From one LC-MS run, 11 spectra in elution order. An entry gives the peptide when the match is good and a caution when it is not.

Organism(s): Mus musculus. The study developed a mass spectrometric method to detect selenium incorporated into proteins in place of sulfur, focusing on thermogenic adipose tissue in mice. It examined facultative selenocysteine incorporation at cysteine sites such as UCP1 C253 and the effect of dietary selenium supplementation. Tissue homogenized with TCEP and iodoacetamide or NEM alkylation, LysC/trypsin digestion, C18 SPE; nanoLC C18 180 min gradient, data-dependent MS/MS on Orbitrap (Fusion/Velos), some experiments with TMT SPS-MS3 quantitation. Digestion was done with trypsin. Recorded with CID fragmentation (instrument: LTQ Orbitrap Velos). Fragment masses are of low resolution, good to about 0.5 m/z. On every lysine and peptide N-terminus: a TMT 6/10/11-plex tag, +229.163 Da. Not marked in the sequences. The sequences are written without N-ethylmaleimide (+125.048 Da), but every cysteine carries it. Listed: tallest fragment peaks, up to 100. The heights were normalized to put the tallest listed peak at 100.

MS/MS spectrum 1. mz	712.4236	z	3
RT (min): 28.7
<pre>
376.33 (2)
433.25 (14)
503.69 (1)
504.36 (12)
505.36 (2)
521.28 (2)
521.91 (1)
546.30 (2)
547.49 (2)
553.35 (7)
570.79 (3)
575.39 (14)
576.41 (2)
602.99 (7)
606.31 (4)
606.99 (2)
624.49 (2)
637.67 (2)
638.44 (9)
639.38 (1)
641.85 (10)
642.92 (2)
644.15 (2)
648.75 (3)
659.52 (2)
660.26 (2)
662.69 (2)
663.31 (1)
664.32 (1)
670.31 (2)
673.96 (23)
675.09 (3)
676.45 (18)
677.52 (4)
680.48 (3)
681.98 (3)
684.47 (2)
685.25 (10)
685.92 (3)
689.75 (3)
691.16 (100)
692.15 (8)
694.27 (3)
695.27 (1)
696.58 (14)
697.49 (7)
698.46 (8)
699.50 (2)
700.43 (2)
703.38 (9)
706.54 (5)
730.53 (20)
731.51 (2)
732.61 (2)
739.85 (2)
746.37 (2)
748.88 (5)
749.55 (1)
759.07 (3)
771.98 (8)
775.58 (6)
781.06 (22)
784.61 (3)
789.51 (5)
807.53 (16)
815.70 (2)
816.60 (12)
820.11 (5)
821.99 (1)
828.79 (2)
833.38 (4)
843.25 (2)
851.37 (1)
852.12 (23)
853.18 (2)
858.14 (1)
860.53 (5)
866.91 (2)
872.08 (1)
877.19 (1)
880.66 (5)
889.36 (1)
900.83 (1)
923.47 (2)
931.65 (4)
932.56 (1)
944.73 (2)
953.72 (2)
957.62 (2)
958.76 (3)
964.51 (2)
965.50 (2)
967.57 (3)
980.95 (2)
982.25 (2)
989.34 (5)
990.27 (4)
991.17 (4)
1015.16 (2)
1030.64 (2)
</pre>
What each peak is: {"852.12": "b12²⁺", "673.96": "b8²⁺", "781.06": "b10²⁺", "730.53": "b9²⁺", "676.45": "y5", "575.39": "y4", "433.25": "y2", "504.36": "y3", "638.44": "b7²⁺", "771.98": "b10-H2O²⁺", "860.53": "y7", "789.51": "y6", "931.65": "y8", "677.52": "y5 13C", "1030.64": "y9", "576.41": "y4 13C", "932.56": "y8 13C"}
Candidates:
#1 QM(ox)KNEVAALTAAGK: 99%
Modified residues: oxidation on M2
Share of listed intensity explained: 33%
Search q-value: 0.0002
Taxon: Mus musculus
Neutral mass: 2134.249 Da
Order not fixed by the main ion series: Q1-E5, G13-K14

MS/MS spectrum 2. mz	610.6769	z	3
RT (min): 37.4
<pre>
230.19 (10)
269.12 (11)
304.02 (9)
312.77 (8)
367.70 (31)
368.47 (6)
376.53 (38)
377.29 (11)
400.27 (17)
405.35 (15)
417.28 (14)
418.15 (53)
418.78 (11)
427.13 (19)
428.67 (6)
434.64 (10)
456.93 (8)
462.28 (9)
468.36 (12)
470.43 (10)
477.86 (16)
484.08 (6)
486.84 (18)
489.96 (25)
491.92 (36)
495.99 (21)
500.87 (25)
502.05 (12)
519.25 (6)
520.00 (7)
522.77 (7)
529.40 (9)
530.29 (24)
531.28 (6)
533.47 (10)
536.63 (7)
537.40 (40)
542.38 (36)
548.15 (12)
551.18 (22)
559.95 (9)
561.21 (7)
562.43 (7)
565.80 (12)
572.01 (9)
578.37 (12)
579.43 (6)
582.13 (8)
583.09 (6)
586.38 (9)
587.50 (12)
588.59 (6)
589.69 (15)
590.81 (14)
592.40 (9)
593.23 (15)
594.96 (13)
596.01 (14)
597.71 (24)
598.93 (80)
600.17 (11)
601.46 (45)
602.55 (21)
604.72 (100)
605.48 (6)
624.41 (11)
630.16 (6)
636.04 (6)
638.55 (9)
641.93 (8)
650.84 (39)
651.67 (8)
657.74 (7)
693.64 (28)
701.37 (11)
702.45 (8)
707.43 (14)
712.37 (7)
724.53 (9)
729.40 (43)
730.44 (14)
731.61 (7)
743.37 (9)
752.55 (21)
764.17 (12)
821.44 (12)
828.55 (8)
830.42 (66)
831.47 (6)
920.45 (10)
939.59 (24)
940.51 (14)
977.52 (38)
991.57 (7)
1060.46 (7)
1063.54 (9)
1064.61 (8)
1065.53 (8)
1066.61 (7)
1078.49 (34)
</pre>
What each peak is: {"604.72": "precursor-H2O³⁺", "830.42": "y7", "601.46": "y5", "729.40": "y6", "537.40": "b3", "650.84": "b10²⁺", "977.52": "y8", "491.92": "b7-H2O²⁺", "542.38": "b8-H2O²⁺", "1078.49": "y9", "500.87": "b7²⁺", "530.29": "y4", "551.18": "b8²⁺", "752.55": "b5", "602.55": "y5 13C", "400.27": "b2", "417.28": "y3", "730.44": "y6 13C", "269.12": "b3²⁺", "624.41": "b4", "304.02": "y2", "312.77": "b4²⁺", "828.55": "b13²⁺", "712.37": "y6-NH3", "831.47": "y7 13C", "519.25": "b3-H2O", "531.28": "y4 13C"}
Candidates:
#1 GLHSQTFTQALLER: 99%
Modified residues: only the fixed ones
Share of listed intensity explained: 43%
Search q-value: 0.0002
Taxon: Mus musculus
Neutral mass: 1829.009 Da
Order not fixed by the main ion series: G1-L2

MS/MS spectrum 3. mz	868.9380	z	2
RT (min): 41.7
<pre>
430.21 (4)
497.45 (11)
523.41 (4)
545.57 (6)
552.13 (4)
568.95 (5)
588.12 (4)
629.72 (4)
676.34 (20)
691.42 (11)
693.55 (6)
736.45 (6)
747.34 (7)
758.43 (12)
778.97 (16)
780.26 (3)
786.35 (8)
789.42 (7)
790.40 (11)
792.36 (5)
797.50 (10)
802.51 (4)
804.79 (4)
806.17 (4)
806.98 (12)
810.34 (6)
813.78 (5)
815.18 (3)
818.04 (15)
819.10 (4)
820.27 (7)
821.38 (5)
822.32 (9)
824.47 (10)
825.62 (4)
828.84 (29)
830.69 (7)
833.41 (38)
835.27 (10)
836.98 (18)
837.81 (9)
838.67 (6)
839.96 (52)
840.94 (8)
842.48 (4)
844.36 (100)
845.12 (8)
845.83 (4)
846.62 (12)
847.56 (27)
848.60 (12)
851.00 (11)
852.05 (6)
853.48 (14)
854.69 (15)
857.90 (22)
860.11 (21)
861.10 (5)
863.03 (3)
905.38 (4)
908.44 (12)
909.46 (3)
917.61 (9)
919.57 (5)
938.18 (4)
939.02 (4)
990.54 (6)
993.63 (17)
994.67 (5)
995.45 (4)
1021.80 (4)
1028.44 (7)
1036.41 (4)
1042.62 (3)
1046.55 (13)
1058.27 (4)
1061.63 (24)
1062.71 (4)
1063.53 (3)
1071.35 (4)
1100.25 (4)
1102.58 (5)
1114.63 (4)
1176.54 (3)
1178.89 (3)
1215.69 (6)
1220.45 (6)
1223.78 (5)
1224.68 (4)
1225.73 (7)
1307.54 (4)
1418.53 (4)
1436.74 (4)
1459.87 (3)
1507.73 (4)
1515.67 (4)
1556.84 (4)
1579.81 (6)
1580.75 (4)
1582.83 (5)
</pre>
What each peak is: {"1061.63": "y7", "860.11": "precursor-H2O²⁺", "676.34": "b4", "1046.55": "b8", "691.42": "y3", "790.40": "a6", "917.61": "b7", "747.34": "b5", "1028.44": "b8-H2O", "990.54": "y6", "919.57": "y5", "430.21": "b2", "1436.74": "y10", "1062.71": "y7 13C", "802.51": "y4-H2O", "1176.54": "y8"}
Candidates:
#1 AEMDAAVESCK: 90%
Modified residues: only the fixed ones
Share of listed intensity explained: 17%
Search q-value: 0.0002
Taxon: Mus musculus
Neutral mass: 1735.861 Da
Order not fixed by the main ion series: S9-K11

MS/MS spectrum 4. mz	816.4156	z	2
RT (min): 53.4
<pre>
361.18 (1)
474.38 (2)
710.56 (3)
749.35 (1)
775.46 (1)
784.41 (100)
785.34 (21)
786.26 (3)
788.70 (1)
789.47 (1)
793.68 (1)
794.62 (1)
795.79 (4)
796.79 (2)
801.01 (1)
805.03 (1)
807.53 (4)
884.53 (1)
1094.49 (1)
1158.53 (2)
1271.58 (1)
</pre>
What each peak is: {"807.53": "precursor-H2O²⁺", "1158.53": "y10", "474.38": "b2", "749.35": "b5", "361.18": "b1"}
Candidates:
#1 MISGMYM(ox)GELVR: 80%
#2 MISGM(ox)YMGELVR: 10%
Taxon: Mus musculus
Neutral mass: 1630.817 Da

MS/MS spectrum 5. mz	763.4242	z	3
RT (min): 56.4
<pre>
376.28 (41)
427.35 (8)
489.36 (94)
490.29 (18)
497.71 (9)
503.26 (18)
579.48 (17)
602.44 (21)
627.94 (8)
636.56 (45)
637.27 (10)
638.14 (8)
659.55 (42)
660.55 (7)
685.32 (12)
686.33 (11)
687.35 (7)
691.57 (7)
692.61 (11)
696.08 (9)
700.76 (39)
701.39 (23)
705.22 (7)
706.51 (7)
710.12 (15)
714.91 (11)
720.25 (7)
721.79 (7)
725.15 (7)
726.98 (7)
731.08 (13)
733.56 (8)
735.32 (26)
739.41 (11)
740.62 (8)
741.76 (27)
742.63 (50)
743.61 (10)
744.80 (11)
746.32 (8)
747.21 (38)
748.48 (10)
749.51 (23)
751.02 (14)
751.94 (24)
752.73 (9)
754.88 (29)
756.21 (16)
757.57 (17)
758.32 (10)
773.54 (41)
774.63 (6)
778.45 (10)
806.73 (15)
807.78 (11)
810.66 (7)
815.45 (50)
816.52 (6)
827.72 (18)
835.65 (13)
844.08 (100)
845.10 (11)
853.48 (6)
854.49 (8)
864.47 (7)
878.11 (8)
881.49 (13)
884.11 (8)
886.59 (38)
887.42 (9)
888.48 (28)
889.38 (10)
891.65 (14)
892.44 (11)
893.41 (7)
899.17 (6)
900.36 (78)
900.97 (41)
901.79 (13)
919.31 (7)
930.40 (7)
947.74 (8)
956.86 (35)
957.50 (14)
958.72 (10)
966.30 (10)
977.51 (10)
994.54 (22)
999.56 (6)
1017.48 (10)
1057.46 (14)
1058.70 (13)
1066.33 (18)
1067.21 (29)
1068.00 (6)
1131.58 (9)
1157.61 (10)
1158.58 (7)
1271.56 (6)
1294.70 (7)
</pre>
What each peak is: {"844.08": "b12²⁺", "489.36": "y2", "900.36": "b13²⁺", "815.45": "b11²⁺", "636.56": "b8²⁺", "659.55": "y4", "773.54": "y5", "376.28": "y1", "700.76": "b9²⁺", "956.86": "b14²⁺", "888.48": "y6", "749.51": "b10-H2O²⁺", "994.54": "b6", "602.44": "y3", "490.29": "y2 13C", "757.57": "precursor-H2O³⁺", "579.48": "b7²⁺", "891.65": "b13-H2O²⁺", "881.49": "b5", "1017.48": "y7", "1157.61": "b7", "977.51": "b6-NH3", "889.38": "y6 13C", "1131.58": "y8", "1294.70": "y9", "864.47": "b5-NH3", "660.55": "y4 13C", "1158.58": "b7 13C", "774.63": "y5 13C", "853.48": "a5", "1271.56": "b8", "999.56": "y7-H2O"}
Candidates:
#1 RGPCIIYNEDNGIIK: 99%
Modified residues: only the fixed ones
Share of listed intensity explained: 48%
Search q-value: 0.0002
Taxon: Mus musculus
Neutral mass: 2287.251 Da
Order not fixed by the main ion series: R1-I5

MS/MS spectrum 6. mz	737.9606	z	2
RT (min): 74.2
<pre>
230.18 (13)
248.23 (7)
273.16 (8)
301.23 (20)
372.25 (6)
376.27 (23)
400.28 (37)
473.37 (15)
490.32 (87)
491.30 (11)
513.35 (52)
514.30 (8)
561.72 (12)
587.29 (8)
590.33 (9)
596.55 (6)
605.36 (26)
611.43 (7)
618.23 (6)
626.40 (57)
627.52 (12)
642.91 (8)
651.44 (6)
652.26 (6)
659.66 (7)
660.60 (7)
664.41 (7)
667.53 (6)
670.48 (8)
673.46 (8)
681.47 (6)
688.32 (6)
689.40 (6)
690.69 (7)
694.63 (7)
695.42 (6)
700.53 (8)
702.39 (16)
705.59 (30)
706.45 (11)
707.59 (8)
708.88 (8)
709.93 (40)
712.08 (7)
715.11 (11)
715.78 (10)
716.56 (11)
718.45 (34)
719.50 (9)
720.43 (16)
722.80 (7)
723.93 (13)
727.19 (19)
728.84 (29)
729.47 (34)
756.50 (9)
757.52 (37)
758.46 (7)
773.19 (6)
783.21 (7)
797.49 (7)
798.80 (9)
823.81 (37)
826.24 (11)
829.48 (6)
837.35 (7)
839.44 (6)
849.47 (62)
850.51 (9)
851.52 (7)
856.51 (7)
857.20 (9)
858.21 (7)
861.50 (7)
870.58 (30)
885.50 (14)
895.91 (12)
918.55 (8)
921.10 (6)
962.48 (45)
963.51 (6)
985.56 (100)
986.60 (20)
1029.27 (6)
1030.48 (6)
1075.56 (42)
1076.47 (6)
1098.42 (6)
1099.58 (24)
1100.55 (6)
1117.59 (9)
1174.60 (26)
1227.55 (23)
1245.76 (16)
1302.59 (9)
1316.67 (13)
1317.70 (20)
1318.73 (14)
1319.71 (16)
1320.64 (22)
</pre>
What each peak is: {"985.56": "b7", "490.32": "y2", "849.47": "y5", "626.40": "b4", "513.35": "b3", "962.48": "y6", "1075.56": "y7", "400.28": "b2", "757.52": "b5", "718.45": "y4", "870.58": "b6", "728.84": "precursor-H2O²⁺", "1174.60": "y8", "605.36": "y3", "1099.58": "b8", "376.27": "y1", "301.23": "b1", "986.60": "b7 13C", "627.52": "b4 13C", "491.30": "y2 13C", "850.51": "y5 13C", "719.50": "y4 13C", "514.30": "b3 13C", "273.16": "a1", "587.29": "y3-H2O", "758.46": "b5 13C", "963.51": "y6 13C", "372.25": "a2", "1100.55": "b8 13C", "1076.47": "y7 13C"}
Candidates:
#1 AVLIMLDNK: 99%
Modified residues: only the fixed ones
Share of listed intensity explained: 52%
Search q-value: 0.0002
Taxon: Mus musculus
Neutral mass: 1473.907 Da
Order not fixed by the main ion series: none

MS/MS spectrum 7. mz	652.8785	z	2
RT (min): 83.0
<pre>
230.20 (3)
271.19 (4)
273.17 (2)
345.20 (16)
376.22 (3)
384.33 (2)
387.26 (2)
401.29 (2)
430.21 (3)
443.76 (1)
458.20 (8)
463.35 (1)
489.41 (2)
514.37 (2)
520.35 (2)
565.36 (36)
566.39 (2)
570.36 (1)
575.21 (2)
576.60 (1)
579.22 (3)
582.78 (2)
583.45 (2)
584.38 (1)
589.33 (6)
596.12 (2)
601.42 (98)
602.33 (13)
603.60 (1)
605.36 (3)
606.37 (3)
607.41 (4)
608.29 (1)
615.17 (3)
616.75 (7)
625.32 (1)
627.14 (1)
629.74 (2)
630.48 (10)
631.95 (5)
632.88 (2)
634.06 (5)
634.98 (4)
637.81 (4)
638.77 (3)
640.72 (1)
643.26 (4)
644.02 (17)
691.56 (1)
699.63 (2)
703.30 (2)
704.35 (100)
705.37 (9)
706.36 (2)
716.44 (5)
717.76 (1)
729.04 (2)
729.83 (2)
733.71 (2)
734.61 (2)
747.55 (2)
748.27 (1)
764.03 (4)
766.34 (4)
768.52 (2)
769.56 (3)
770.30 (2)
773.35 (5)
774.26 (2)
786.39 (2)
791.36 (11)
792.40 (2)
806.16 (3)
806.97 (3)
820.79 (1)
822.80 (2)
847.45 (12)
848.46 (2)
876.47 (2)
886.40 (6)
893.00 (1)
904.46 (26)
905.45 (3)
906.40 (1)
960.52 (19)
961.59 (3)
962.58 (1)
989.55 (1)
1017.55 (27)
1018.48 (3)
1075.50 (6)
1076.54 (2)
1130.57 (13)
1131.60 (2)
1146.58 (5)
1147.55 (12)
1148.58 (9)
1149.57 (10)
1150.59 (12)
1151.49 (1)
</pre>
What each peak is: {"704.35": "b4", "601.42": "y5", "1017.55": "b7", "904.46": "b6", "960.52": "y8", "644.02": "precursor-H2O²⁺", "345.20": "b1", "1130.57": "b8", "602.33": "y5 13C", "847.45": "y7", "791.36": "b5", "705.37": "b4 13C", "458.20": "b2", "886.40": "b6-H2O", "589.33": "b3", "773.35": "b5-H2O", "716.44": "y6", "271.19": "y2-NH3", "430.21": "a2", "961.59": "y8 13C", "1018.48": "b7 13C", "905.45": "b6 13C", "876.47": "a6", "848.46": "y7 13C", "792.40": "b5 13C", "583.45": "y5-H2O", "384.33": "y3-NH3", "774.26": "b5-H2O 13C", "1131.60": "b8 13C"}
Candidates:
#1 DIMDSLILR: 99%
Modified residues: only the fixed ones
Share of listed intensity explained: 63%
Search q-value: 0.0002
Taxon: Mus musculus
Neutral mass: 1303.742 Da
Order not fixed by the main ion series: none

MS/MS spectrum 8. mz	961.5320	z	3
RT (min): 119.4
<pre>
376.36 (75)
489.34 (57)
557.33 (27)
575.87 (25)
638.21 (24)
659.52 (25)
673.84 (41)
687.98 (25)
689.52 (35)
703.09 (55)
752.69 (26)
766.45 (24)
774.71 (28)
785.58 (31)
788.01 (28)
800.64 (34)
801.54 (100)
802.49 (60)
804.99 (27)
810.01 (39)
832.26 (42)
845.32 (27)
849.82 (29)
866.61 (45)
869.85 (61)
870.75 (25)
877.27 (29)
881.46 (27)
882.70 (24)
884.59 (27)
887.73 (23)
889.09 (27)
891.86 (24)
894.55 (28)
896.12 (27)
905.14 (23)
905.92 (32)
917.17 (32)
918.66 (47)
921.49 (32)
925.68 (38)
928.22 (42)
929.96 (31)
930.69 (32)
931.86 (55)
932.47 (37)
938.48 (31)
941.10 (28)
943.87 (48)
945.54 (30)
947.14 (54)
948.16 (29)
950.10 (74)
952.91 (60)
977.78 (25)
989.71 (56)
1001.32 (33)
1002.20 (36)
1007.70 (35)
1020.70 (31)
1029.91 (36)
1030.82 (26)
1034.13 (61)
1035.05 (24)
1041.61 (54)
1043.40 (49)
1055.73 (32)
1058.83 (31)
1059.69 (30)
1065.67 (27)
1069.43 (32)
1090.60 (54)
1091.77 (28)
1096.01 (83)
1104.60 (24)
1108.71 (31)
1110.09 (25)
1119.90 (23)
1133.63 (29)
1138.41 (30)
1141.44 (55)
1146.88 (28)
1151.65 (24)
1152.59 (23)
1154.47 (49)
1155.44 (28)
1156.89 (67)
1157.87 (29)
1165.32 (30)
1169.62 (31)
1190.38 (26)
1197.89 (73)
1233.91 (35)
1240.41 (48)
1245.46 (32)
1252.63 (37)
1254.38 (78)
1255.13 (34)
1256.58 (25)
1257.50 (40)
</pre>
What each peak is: {"801.54": "b5", "1254.38": "b22²⁺", "376.36": "y1", "1197.89": "b21²⁺", "802.49": "b5 13C", "489.34": "y2", "703.09": "b11²⁺", "1141.44": "b20²⁺", "1041.61": "y18²⁺", "866.61": "b14²⁺", "1055.73": "b18²⁺", "905.92": "y15²⁺", "1133.63": "y9-H2O", "884.59": "y7-NH3", "557.33": "b3", "752.69": "b12²⁺", "659.52": "y4", "1151.65": "y9"}
Candidates:
#1 IITMLPSSM(ox)NAVEVYSGANGILK: 90%
Modified residues: oxidation on M9
Share of listed intensity explained: 23%
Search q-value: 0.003
Taxon: Mus musculus
Neutral mass: 2881.574 Da
Order not fixed by the main ion series: I1-T3, M4-L5, P6-S8, M9-A11, E13-V14, Y15-A18

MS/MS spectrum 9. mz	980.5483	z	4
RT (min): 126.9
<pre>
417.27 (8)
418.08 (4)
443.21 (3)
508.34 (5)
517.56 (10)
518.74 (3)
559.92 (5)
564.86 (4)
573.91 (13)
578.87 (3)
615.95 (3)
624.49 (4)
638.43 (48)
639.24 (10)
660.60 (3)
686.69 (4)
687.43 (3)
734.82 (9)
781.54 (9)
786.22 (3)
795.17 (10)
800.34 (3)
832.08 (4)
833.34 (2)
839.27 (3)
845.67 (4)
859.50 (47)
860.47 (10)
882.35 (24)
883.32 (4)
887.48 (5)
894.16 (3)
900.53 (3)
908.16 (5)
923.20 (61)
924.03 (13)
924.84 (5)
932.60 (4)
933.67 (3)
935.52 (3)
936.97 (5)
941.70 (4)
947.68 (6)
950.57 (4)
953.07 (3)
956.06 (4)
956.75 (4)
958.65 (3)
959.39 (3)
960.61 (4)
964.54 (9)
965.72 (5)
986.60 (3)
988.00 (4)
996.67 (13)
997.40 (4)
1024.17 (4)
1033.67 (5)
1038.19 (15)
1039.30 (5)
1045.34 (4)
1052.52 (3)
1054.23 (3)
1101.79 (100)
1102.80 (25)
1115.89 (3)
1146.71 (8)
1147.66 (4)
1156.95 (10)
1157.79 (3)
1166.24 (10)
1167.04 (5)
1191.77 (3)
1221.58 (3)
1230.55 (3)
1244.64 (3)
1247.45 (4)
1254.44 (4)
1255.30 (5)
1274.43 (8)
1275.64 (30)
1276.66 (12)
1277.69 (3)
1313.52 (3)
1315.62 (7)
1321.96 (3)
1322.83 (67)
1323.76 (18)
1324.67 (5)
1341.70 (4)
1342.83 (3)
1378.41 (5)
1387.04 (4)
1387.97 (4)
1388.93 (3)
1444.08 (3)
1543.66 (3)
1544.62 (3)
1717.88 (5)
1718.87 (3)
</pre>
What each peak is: {"1101.79": "y18²⁺", "1322.83": "y22²⁺", "923.20": "y15²⁺", "638.43": "b7²⁺", "859.50": "b11²⁺", "1275.64": "b7", "882.35": "y22³⁺", "1038.19": "b14²⁺", "573.91": "b6²⁺", "996.67": "y16²⁺ or y25³⁺", "1276.66": "b7 13C", "795.17": "b10²⁺", "1156.95": "y9", "517.56": "b5²⁺", "1166.24": "y19²⁺", "781.54": "y12²⁺", "734.82": "y18³⁺", "964.54": "b13²⁺", "1274.43": "y21²⁺", "1146.71": "b6", "1717.88": "b11", "887.48": "y6", "1033.67": "b5", "932.60": "b4", "1147.66": "b6 13C", "1718.87": "b11 13C", "933.67": "b4 13C", "986.60": "y7", "1157.79": "y9 13C"}
Candidates:
#1 KMDVTIEPSEEPLFPADELYGIVGANLKR: 99%
Modified residues: only the fixed ones
Share of listed intensity explained: 63%
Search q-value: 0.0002
Taxon: Mus musculus
Neutral mass: 3918.164 Da
Order not fixed by the main ion series: K1-V4, S9-E10, P12-L13, P15-D17, E18-Y20, G21-I22, G24-R29

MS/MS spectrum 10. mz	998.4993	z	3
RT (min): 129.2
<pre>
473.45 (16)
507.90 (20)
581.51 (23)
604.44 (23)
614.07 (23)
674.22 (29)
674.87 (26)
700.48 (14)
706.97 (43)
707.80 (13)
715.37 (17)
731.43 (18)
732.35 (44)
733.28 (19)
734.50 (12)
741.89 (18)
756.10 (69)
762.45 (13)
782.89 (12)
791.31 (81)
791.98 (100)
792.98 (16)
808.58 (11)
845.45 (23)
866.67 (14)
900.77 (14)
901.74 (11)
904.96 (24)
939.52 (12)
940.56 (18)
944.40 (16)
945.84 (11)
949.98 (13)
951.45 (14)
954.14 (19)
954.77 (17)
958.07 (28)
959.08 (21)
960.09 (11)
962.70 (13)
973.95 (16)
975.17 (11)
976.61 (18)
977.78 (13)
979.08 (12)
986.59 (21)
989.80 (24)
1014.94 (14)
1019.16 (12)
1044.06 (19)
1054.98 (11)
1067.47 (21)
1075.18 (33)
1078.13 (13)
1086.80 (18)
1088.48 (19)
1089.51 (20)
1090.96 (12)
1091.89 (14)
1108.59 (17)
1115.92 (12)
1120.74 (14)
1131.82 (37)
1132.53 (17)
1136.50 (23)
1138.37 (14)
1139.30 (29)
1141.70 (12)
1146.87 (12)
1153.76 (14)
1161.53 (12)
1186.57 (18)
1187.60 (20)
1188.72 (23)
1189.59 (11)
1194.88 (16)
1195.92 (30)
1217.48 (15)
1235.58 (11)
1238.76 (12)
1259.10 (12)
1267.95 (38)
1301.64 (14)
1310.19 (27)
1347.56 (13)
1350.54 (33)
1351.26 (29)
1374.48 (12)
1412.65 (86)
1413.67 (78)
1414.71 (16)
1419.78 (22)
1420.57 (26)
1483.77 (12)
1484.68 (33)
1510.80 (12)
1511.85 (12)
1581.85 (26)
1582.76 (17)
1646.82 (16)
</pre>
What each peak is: {"1412.65": "y8", "791.31": "b11²⁺", "1413.67": "y8 13C", "756.10": "b10²⁺", "732.35": "y3", "706.97": "y8²⁺", "1267.95": "y17²⁺", "1131.82": "b16²⁺ or y15²⁺", "1075.18": "b15²⁺", "674.22": "b9²⁺", "1581.85": "b11", "581.51": "b8²⁺", "604.44": "y2", "845.45": "y4", "507.90": "b7²⁺", "1088.48": "y14²⁺", "733.28": "y3 13C", "1186.57": "y6", "731.43": "b4", "1582.76": "b11 13C", "715.37": "y3-NH3", "1646.82": "y10", "1347.56": "b9", "1510.80": "b10", "1511.85": "b10 13C", "1483.77": "y9", "1161.53": "b8"}
Candidates:
#1 DDRDSPVFWYAPECLIQCK: 99%
Modified residues: only the fixed ones
Share of listed intensity explained: 39%
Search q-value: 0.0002
Taxon: Mus musculus
Neutral mass: 2992.476 Da
Order not fixed by the main ion series: D1-D2, R3-D4, P6-V7, P12-E13, C14-L15, C18-K19

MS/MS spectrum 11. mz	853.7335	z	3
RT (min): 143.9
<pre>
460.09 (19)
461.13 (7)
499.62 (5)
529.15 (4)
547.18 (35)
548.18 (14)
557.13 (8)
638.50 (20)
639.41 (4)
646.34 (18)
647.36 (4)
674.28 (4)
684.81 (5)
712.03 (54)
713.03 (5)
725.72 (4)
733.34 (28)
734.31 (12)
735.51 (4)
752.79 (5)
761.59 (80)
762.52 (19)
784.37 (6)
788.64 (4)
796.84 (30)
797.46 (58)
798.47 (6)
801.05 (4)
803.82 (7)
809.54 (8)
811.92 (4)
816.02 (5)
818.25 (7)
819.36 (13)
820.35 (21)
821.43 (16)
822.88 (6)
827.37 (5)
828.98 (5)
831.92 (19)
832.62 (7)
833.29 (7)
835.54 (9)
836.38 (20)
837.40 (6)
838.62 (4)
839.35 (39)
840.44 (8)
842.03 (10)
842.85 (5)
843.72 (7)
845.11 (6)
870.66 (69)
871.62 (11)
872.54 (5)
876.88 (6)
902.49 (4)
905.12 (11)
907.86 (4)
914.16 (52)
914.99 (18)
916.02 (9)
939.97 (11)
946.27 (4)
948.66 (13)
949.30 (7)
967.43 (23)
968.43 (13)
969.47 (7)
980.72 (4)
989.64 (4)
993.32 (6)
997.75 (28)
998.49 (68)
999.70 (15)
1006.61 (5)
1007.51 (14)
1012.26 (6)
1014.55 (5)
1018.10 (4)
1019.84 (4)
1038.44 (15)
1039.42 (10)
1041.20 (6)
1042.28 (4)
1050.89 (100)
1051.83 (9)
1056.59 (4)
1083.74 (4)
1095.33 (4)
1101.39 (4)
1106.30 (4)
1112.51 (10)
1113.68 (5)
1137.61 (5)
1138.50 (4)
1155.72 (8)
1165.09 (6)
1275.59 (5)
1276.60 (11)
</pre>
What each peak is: {"1050.89": "b16²⁺", "761.59": "b10²⁺", "870.66": "b12²⁺", "712.03": "b9²⁺", "914.16": "b13²⁺", "547.18": "y4", "796.84": "b11²⁺", "733.34": "y6", "967.43": "y8", "820.35": "y7", "460.09": "y3", "646.34": "y5", "1038.44": "y9", "548.18": "y4 13C", "948.66": "b14-H2O²⁺", "968.43": "y8 13C", "734.31": "y6 13C", "905.12": "b13-H2O²⁺", "1112.51": "b7", "1039.42": "y9 13C", "461.13": "y3 13C", "1137.61": "y10", "1113.68": "b7 13C", "1275.59": "b8", "1138.50": "y10 13C", "647.36": "y5 13C"}
Candidates:
#1 EACPELDYFVAFSSVSCGR: 90%
Modified residues: only the fixed ones
Share of listed intensity explained: 48%
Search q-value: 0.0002
Taxon: Mus musculus
Neutral mass: 2558.179 Da
Order not fixed by the main ion series: E1-D7, C17-R19